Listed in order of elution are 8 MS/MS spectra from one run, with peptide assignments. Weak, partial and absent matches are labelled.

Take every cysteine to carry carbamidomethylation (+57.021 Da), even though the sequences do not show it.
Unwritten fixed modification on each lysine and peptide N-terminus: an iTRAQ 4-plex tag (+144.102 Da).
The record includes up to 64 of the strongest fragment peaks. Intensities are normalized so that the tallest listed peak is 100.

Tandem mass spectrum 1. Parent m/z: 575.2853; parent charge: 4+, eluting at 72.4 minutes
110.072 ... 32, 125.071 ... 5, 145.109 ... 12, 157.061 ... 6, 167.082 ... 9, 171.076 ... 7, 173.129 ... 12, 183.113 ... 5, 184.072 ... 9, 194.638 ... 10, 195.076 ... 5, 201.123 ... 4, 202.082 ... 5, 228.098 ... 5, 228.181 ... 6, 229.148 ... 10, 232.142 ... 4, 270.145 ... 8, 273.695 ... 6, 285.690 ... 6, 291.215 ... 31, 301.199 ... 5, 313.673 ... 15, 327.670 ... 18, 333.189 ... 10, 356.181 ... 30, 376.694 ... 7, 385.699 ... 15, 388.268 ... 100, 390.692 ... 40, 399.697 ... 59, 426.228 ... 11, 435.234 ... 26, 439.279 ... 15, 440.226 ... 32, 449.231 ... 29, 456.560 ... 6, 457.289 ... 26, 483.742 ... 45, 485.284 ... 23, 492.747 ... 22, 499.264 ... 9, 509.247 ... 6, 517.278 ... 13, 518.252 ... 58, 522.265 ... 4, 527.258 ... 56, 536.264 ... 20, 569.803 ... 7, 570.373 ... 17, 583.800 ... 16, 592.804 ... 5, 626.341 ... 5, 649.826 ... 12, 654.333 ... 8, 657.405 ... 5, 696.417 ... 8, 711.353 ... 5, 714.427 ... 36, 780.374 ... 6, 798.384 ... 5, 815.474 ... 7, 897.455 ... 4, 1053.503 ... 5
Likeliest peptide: STPSHGSVSSLNSTGSLS(+79.97)PK
Assignment confidence: 99%
Assignments: y1 +K at 291.215, y2 +P at 388.268, y2^2 at 194.638, b1 +S at 232.142, b2 +T at 333.189, b4 +PS at 517.278, b5 +H at 654.333, b5^2 at 327.670, b6 +G at 711.353, b6^2 at 356.181, b7 +S at 798.384, b7^2 at 399.697, b8 +V at 897.455, b8^2 at 449.231, b9^2 +S at 492.747, b10^2 +S at 536.264, b11^2 +L at 592.804, b12^2 +N at 649.826, y3-H3PO4 at 457.289, y3-H3PO4^2 at 229.148, y4-H3PO4 at 570.373, y4-H3PO4^2 at 285.690, y5-H3PO4 at 657.405, y6-H3PO4 at 714.427, y7-H3PO4 at 815.474, b4-H2O at 499.264, b7-H2O at 780.374, b7-H2O^2 at 390.692, b8-H2O^2 at 440.226, b9-H2O^2 at 483.742, b10-H2O at 1053.503, b10-H2O^2 at 527.258, b11-H2O^2 at 583.800, a5 at 626.341, int SL-CO at 173.129, int SL-H2O at 183.113, int NS-H2O at 184.072, int SL at 201.123, int NS at 202.082, imm. H at 110.072, whole tag at 145.109

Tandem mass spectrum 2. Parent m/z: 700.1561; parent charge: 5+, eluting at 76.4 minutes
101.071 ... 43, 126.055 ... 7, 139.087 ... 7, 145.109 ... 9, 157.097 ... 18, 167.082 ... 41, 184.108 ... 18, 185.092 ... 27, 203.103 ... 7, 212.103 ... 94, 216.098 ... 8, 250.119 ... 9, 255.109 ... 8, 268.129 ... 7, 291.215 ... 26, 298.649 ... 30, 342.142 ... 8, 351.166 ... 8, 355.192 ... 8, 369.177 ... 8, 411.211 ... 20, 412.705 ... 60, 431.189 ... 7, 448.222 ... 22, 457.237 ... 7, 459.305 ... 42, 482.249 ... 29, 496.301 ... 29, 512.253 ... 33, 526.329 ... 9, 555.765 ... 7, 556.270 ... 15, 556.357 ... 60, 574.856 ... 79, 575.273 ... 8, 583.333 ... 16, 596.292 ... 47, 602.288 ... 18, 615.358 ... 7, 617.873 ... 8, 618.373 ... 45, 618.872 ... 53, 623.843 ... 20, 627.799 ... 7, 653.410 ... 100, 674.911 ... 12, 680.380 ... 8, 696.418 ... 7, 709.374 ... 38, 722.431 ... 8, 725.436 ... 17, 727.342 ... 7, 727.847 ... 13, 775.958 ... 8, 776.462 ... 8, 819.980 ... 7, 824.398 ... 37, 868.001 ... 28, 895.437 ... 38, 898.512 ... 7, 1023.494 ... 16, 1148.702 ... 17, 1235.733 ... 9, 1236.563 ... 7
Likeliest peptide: EHANIDAQSGSQAPNPSTTISPGKS(+79.97)PPPAK
Assignment confidence: 99%
Assignments: y1 +K at 291.215, y3 +PA at 459.305, y4 +P at 556.357, y5 +P at 653.410, y9^2 at 623.843, b2 +EH at 411.211, b3 +A at 482.249, b4 +N at 596.292, b4^2 at 298.649, b5 +I at 709.374, b5^2 at 355.192, b6 +D at 824.398, b6^2 at 412.705, b7 +A at 895.437, b7^2 at 448.222, b8 +Q at 1023.494, b8^2 at 512.253, b9^2 +S at 555.765, b11^2 +GS at 627.799, b13^2 +QA at 727.342, y6-H3PO4 at 722.431, y8-H3PO4^2 at 526.329, y9-H3PO4 at 1148.702, y9-H3PO4^2 at 574.856, y10-H3PO4 at 1235.733, y10-H3PO4^2 at 618.373, y11-H3PO4^2 at 674.911, y12-H3PO4^2 at 725.436, y13-H3PO4^2 at 775.958, y15-H3PO4^2 at 868.001, b10-H2O^2 at 575.273, b11-H2O at 1236.563, int PS-CO at 157.097, int PS-H2O at 167.082, int PN-CO at 184.108, int PS at 185.092, int TT at 203.103, int PN at 212.103, int QS at 216.098, imm. Q at 101.071, whole tag at 145.109, y10-H3PO4^2 13C at 618.872, y13-H3PO4^2 13C at 776.462

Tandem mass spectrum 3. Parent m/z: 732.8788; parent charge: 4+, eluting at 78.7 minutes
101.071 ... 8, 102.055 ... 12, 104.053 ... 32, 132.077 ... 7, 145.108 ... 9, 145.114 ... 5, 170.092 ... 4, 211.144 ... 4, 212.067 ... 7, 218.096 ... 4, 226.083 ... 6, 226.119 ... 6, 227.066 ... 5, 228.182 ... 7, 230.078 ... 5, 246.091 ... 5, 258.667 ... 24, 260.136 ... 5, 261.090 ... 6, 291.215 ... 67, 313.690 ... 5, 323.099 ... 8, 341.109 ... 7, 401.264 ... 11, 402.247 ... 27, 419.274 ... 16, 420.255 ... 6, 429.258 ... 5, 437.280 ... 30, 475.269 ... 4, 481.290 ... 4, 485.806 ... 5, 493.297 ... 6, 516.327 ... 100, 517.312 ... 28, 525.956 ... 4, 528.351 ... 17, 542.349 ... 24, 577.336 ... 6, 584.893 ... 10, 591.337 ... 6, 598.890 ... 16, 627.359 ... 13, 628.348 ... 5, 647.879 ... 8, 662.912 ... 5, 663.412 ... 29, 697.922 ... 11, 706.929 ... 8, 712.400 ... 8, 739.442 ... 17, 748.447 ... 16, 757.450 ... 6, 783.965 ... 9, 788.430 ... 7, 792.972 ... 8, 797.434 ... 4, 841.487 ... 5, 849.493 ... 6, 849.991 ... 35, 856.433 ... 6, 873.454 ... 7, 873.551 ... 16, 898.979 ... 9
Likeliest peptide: DKKS(+79.97)PLIESTANMENNQPQK
Assignment confidence: 99%
Assignments: y1 +K at 291.215, y2 +Q at 419.274, y3 +P at 516.327, y3^2 at 258.667, b1 +D at 260.136, b6^2 at 591.337, b7^2 +I at 647.879, b8^2 +E at 712.400, b8^3 at 475.269, b12^2 at 898.979, y2-H2O at 401.264, y2-NH3 at 402.247, y4-NH3 at 627.359, b4-H3PO4 at 873.551, b4-H3PO4^2 at 437.280, b5-H3PO4^2 at 485.806, b6-H3PO4^2 at 542.349, b7-H3PO4^2 at 598.890, b8-H3PO4^2 at 663.412, b9-H3PO4^2 at 706.929, b10-H3PO4^2 at 757.450, b10-H2O^2 at 797.434, b11-H3PO4^2 at 792.972, b12-H3PO4^2 at 849.991, int PL at 211.144, int NM-CO at 218.096, int QP at 226.119, int NM at 246.091, int ME at 261.090, imm. Q at 101.071, imm. E at 102.055, imm. M at 104.053, whole tag at 145.108

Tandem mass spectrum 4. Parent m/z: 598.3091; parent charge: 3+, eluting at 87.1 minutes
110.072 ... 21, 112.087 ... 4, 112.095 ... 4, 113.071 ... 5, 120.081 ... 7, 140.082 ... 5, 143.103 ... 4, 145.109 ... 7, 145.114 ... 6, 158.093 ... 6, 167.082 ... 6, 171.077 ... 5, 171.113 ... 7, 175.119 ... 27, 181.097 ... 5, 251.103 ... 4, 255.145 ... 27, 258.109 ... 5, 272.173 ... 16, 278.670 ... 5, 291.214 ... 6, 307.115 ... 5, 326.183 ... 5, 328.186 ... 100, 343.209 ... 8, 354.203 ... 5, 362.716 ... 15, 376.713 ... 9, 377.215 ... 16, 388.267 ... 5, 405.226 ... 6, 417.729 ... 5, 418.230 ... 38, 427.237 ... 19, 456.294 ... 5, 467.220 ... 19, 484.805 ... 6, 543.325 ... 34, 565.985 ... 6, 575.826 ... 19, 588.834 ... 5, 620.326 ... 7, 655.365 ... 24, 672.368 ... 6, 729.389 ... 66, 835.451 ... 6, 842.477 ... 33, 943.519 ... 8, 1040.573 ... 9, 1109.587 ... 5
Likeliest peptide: TRSPS(+79.97)PTLGESLAPR
Assignment confidence: 80%
Competing matches: TRS(+79.97)PSPTLGESLAPR - 10%; T(+79.97)RSPSPTLGESLAPR - 5%
Assignments for the first candidate: y1 +R at 175.119, y2 +P at 272.173, y3 +A at 343.209, y4 +L at 456.294, y5 +S at 543.325, y6 +E at 672.368, y7 +G at 729.389, y8 +L at 842.477, y9 +T at 943.519, y10 +P at 1040.573, y1-NH3 at 158.093, y2-NH3 at 255.145, y3-NH3 at 326.183, y11-H3PO4 at 1109.587, b5-H3PO4 at 655.365, b5-H3PO4^2 at 328.186, b6-H3PO4^2 at 376.713, b7-H3PO4^2 at 427.237, b7-H2O^2 at 467.220, b11-H3PO4^2 at 620.326, int LG at 171.113, imm. R-NH3 at 112.087, whole tag at 145.109

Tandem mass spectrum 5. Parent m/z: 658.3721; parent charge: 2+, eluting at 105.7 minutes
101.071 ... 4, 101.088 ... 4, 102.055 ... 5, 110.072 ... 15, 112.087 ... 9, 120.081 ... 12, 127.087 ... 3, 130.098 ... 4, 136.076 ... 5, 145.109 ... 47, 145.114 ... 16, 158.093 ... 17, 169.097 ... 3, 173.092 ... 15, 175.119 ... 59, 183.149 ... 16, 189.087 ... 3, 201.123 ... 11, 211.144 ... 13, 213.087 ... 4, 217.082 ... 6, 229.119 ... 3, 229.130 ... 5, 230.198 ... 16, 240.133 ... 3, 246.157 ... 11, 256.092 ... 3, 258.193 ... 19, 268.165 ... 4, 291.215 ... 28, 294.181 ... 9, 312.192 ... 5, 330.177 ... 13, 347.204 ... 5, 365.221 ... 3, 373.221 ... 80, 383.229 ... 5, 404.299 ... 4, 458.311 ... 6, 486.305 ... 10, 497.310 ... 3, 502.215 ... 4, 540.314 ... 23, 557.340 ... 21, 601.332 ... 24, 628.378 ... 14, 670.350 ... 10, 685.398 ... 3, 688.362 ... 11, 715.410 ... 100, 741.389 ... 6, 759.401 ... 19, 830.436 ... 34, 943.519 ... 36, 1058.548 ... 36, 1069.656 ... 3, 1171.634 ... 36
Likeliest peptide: LDIDSAPITAR
Assignment confidence: 99%
Assignments: y1 +R at 175.119, y2 +A at 246.157, y3 +T at 347.204, y5 +PI at 557.340, y6 +A at 628.378, y7 +S at 715.410, y8 +D at 830.436, y9 +I at 943.519, y10 +D at 1058.548, b1 +L at 258.193, b2 +D at 373.221, b3 +I at 486.305, b4 +D at 601.332, b5 +S at 688.362, b6 +A at 759.401, y1-NH3 at 158.093, y2-NH3 at 229.130, y3-NH3 at 330.177, y5-NH3 at 540.314, b5-H2O at 670.350, b6-H2O at 741.389, a1 at 230.198, a3 at 458.311, int AP at 169.097, int TA at 173.092, int PI-CO at 183.149, int DI-CO at 201.123, int PI at 211.144, int DI at 229.119, int PIT-H2O at 294.181, int PIT at 312.192, int APIT at 383.229, imm. R-NH3 at 112.087, whole tag at 145.109

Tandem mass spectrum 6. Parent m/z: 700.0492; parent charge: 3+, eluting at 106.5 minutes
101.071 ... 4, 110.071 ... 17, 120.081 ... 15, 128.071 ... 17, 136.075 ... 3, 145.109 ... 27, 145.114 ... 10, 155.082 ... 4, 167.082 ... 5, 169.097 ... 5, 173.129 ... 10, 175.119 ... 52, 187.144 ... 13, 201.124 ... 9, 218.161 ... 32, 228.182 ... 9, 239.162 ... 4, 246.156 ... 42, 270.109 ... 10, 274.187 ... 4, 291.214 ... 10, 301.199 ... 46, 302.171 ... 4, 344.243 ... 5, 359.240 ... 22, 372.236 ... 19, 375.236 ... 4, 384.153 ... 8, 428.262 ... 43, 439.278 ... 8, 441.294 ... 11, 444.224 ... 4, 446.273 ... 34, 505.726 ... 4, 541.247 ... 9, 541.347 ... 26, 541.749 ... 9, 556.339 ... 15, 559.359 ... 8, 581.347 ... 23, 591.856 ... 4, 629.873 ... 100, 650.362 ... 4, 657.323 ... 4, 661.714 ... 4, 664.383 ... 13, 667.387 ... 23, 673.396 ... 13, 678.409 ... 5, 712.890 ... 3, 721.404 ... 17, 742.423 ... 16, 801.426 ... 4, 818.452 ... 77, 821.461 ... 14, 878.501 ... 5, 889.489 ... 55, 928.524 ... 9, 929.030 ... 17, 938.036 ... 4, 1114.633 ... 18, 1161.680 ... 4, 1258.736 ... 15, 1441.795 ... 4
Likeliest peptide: TISINS(+79.97)PKAPAFQTVR
Assignment confidence: 99%
Assignments: y1 +R at 175.119, y2 +V at 274.187, y3 +T at 375.236, y5 +FQ at 650.362, y6 +A at 721.404, y7 +P at 818.452, y8 +A at 889.489, y9 +K at 1161.680, y9^2 at 581.347, y10 +P at 1258.736, y10^2 at 629.873, b1 +T at 246.156, b2 +I at 359.240, b3 +S at 446.273, b4 +I at 559.359, b5 +N at 673.396, y7-NH3 at 801.426, y11-H3PO4^2 at 664.383, y12-H3PO4 at 1441.795, y14-H3PO4^2 at 821.461, b3-H2O at 428.262, b4-H2O at 541.347, b6-H3PO4 at 742.423, b8-H3PO4^2 at 556.339, b9-H3PO4^2 at 591.856, a1 at 218.161, prec-H3PO4^3 at 667.387, int AP at 169.097, int IS-CO at 173.129, int IS at 201.124, int KA at 344.243, int PKA at 441.294, int PAFQ at 444.224, imm. Q at 101.071, imm. F at 120.081, whole tag at 145.109

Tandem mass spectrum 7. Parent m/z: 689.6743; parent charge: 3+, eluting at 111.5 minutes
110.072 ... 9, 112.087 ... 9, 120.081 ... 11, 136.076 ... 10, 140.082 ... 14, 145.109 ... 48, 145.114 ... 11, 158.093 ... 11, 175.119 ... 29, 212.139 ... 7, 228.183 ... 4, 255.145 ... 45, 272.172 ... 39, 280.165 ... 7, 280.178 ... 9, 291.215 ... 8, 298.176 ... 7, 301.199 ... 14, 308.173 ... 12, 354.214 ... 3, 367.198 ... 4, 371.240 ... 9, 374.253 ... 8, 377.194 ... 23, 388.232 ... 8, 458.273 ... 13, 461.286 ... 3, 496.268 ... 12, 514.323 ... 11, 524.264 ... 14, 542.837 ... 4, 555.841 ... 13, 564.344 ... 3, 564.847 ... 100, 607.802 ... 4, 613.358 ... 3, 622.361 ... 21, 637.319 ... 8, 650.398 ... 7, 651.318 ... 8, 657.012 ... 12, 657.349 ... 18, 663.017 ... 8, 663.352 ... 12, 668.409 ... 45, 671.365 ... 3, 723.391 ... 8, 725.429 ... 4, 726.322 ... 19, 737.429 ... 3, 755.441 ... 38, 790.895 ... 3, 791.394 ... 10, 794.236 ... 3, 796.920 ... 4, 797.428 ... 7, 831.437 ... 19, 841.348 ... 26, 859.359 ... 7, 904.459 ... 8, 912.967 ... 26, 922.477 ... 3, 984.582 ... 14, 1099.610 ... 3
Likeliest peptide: YS(+79.97)FSDDTKSPLSVPR
Assignment confidence: 99%
Assignments: y1 +R at 175.119, y2 +P at 272.172, y3 +V at 371.240, y4 +S at 458.273, y6 +PL at 668.409, y7 +S at 755.441, y8^2 +K at 514.323, y9^2 +T at 564.847, y10^2 +D at 622.361, y12^2 +SD at 723.391, y13^2 +F at 796.920, b1 +Y at 308.173, y1-NH3 at 158.093, y2-NH3 at 255.145, y3-NH3 at 354.214, y6-H2O at 650.398, y7-H2O at 737.429, y9-H2O^2 at 555.841, y10-H2O^2 at 613.358, y11-NH3^2 at 671.365, y14-H3PO4^2 at 831.437, b2-H3PO4 at 377.194, b3-H3PO4 at 524.264, b5-H3PO4 at 726.322, b6-H3PO4 at 841.348, b8-H3PO4^2 at 607.802, b9-H3PO4^2 at 651.318, a1 at 280.178, prec-H3PO4^3 at 657.012, int SPL-H2O at 280.165, int SPL at 298.176, int TK at 374.253, int TKS at 461.286, imm. R-NH3 at 112.087, imm. F at 120.081, imm. Y at 136.076, whole tag at 145.109, prec-H3PO4^3 13C at 657.349, y13^2 13C at 797.428

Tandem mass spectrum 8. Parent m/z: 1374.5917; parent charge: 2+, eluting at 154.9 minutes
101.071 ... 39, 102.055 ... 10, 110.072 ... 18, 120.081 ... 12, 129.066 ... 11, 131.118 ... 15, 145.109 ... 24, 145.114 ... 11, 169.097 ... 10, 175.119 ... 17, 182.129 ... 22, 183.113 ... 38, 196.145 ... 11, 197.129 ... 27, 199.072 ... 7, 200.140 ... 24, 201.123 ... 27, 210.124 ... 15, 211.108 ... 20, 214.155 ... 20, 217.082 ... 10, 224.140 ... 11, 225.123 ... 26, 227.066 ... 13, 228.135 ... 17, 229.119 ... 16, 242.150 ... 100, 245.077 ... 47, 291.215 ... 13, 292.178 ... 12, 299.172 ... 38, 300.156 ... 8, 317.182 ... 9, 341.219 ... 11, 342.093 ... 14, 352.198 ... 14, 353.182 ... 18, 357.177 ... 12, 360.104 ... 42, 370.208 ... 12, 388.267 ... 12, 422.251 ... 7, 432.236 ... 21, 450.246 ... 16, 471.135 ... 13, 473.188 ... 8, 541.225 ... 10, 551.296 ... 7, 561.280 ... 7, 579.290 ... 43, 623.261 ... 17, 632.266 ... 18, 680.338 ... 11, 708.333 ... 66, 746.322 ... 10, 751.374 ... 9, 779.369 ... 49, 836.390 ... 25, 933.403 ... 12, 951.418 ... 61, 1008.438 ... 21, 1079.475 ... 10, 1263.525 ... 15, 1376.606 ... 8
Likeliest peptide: FGTEEAGDGAS(+79.97)DLDEDEDLQIQVA
Assignment confidence: 90%
Assignments: y3 +QVA at 317.182, b1 +F at 292.178, b3 +GT at 450.246, b4 +E at 579.290, b5 +E at 708.333, b6 +A at 779.369, b7 +G at 836.390, b8 +D at 951.418, b9 +G at 1008.438, b10 +A at 1079.475, y3-H2O at 299.172, y3-NH3 at 300.156, b3-H2O at 432.236, b4-H2O at 561.280, b8-H2O at 933.403, b12-H3PO4 at 1263.525, b13-H3PO4 at 1376.606, a3 at 422.251, a4 at 551.296, a5 at 680.338, a6 at 751.374, int IQV at 341.219, int DED-H2O at 342.093, int DLQ at 357.177, int DED at 360.104, int QIQ at 370.208, int DLDE at 473.188, imm. Q at 101.071, imm. E at 102.055, imm. F at 120.081, whole tag at 145.109

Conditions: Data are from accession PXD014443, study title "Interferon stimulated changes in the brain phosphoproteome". Species sampled: Mus musculus. Recorded for this sample: material: primary astrocytes; extract: singly phosphorylated peptides; fraction: 2. Proteins were subjected to digestion with trypsin. Mass spectrometer used: Q Exactive.